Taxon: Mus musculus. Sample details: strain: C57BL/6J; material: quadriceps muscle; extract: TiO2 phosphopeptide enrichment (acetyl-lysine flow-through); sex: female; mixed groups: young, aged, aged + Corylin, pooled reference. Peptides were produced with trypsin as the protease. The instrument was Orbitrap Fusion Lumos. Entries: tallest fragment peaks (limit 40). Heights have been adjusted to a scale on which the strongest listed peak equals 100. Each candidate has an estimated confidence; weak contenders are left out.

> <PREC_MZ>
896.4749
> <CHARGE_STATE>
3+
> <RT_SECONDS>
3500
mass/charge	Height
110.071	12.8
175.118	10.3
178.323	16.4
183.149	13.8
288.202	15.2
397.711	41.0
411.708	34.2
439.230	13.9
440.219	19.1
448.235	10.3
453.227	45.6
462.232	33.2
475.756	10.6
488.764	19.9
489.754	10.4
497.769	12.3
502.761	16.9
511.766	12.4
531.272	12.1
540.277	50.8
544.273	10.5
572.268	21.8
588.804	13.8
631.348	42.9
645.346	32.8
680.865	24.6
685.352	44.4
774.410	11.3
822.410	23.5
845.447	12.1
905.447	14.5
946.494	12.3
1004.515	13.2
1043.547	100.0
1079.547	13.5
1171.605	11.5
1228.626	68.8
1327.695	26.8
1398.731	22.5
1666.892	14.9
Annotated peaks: y1 +R 175.118; y2 +L 288.202; y7 774.410; y8 +A 845.447; y9 +T 946.494; y10 +P 1043.547; y11 +Q 1171.605; y12 +G 1228.626; y13 +V 1327.695; y14 +A 1398.731; b2 +[+229.1629]-Y[+79.9663]V 572.268; b3 +I 685.352; b4 +H 822.410; b4^2 411.708; b5^2 +T 462.232; b6^2 +V 511.766; b7 +G 1079.547; b7^2 540.277; b8^2 +P 588.804; b9^2 +I 645.346; b10^2 +A 680.865; b5-H2O 905.447; b5-H2O^2 453.227; b6-H2O 1004.515; b6-H2O^2 502.761; b7-H2O^2 531.272; a2 544.273; H immonium 110.071
Shortlist: {"[+229.1629]-Y[+79.9663]VIHTVGPIAVGQPTASQAAELR": "98%"}
Molecular formula: C114[13C]4H193N31[15N]O37P; Theoretical neutral mass: 2686.4047 Da; Bonds covered: 17 of 22; Protein: ADP-ribose glycohydrolase MACROD1 (Macrod1, Q922B1); Residues: 220-242; Measured neutral mass: 2686.403 Da; Stretches of unproven order: Y1-V2, S17-E21